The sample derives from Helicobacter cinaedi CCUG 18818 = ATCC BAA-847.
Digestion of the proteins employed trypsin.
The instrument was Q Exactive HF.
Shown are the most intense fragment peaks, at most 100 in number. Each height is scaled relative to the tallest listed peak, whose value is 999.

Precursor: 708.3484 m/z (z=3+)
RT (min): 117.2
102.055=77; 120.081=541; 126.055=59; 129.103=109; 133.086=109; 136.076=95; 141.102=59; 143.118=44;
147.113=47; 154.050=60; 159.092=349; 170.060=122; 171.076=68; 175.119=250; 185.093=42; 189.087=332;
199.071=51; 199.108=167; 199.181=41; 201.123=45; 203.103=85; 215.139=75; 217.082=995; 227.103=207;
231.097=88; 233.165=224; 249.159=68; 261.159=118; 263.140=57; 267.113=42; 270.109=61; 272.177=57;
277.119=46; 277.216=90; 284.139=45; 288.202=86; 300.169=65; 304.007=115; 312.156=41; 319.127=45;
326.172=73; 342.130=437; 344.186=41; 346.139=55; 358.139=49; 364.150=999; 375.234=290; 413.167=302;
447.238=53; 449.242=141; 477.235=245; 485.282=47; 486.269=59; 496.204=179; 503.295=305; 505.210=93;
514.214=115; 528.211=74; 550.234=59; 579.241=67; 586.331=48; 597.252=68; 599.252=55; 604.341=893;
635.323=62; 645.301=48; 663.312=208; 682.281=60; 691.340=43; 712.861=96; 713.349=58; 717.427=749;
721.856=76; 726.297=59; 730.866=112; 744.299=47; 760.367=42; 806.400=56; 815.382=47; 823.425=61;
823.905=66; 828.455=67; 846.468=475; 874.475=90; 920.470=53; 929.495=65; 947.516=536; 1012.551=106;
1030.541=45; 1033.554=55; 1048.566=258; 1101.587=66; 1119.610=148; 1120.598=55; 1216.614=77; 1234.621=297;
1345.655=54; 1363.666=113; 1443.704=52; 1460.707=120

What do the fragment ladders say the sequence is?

The precursor sits at m/z 708.3484 with charge 3+, so the neutral mass is 2122.023 Da.

Here is the y series, read from the C-terminus and starting from water plus a proton (19.018):
y1 175.119: +156.101 = R
y2 288.202: +113.083 = L/I
y3 375.234: +87.032 = S
y4 503.295: +128.061 = Q
y5 604.341: +101.046 = T
y6 717.427: +113.086 = L/I
y7 846.468: +129.041 = E
y8 947.516: +101.048 = T
y9 1048.566: +101.050 = T
y10 1119.610: +71.044 = A
y11 1234.621: +115.011 = D
y12 1363.666: +129.045 = E
y13 1460.707: +97.041 = P
Delta mass, final y ion to intact peptide (MH+): 662.32 = an open gap

We read the b series from the N-terminus, starting from a proton (1.007):
b2 217.082: +216.075 = tentatively D + T, or E + S, order unknown
b3 364.150: +147.068 = F
b4 477.235: +113.085 = L/I
b5 663.312: +186.077 = W
b6 760.367: +97.055 = P

The steps fix [216.075]FLWPEDATTELTQSLR, where a mass stands for residues that they leave open. L = Leu or Ile.

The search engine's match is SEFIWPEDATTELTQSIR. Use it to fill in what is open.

- SE: calculated 216.075, observed 216.075
Whole peptide: calculated 2122.022 Da, measured 2122.023.

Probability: 0.99
Fragment annotation:
- 102.055: E immonium
- 120.081: F immonium
- 159.092: W immonium
- 175.119: y1
- 185.093: TT-H2O internal
- 189.087: a2
- 199.071: b2-H2O
- 199.108: PE-CO internal
- 201.123: SI internal
- 203.103: TT internal
- 215.139: LT internal
- 217.082: b2
- 227.103: PE internal
- 231.097: TE internal
- 233.165: FI-CO internal
- 261.159: FI internal
- 272.177: IW-CO internal
- 277.119: EF internal
- 284.139: WP internal
- 288.202: y2
- 300.169: IW internal
- 342.130: PED internal
- 346.139: b3-H2O
- 364.150: b3
- 375.234: y3
- 413.167: PEDA internal
- 447.238: FIW internal
- 449.242: a4
- 477.235: b4
- 485.282: y4-H2O
- 486.269: y4-NH3
- 503.295: y4
- 514.214: PEDAT internal
- 528.211: WPED internal
- 586.331: y5-H2O
- 604.341: y5
- 635.323: a5
- 645.301: b5-H2O
- 663.312: b5
- 717.427: y6
- 721.856: y13-H2O 2+
- 730.866: y13 2+
- 760.367: b6
- 815.382: y14-NH3 2+
- 823.905: y14 2+
- 828.455: y7-H2O
- 846.468: y7
- 929.495: y8-H2O
- 947.516: y8
- 1030.541: y9-H2O
- 1048.566: y9
- 1101.587: y10-H2O
- 1119.610: y10
- 1216.614: y11-H2O
- 1234.621: y11
- 1345.655: y12-H2O
- 1363.666: y12
- 1443.704: y13-NH3
- 1460.707: y13